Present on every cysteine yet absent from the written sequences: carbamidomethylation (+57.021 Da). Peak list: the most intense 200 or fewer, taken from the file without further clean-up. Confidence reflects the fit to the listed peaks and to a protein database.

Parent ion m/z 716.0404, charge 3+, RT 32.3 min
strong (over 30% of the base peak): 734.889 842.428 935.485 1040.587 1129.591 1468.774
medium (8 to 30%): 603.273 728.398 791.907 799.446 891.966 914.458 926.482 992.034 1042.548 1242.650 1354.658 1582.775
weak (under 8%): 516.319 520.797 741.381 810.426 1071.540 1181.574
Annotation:
* 516.319 = y4
* 728.398 = y6
* 799.446 = y7
* 914.458 = y8
* 1042.548 = y9
* 1129.591 = y10
* 1242.650 = y11
* 1468.774 = y13
* 734.889 = y13^2
* 791.907 = y14^2
* 842.428 = y15^2
* 891.966 = y16^2
* 935.485 = y17^2
* 992.034 = y18^2
* 926.482 = y17-H2O^2
Peptide: YLSVTNPELSKDAPDLDIR, 99%
Modified residues: none
Molecular formula: C94H152N24O33
Intensity explained: 79%
Backbone bonds with an ion: 13 of 18
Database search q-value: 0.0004
Neutral mass: 2145.099 Da

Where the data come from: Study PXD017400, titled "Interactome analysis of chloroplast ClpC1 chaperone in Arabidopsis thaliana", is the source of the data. This sample is of Arabidopsis thaliana origin. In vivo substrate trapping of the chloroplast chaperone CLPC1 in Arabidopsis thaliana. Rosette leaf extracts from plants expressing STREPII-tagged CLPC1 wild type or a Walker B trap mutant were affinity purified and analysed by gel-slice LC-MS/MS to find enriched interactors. Conditions of this sample: material: rosette leaf, StrepTactin affinity eluate. Enzyme used for proteolysis: trypsin. For these measurements the instrument was Q Exactive.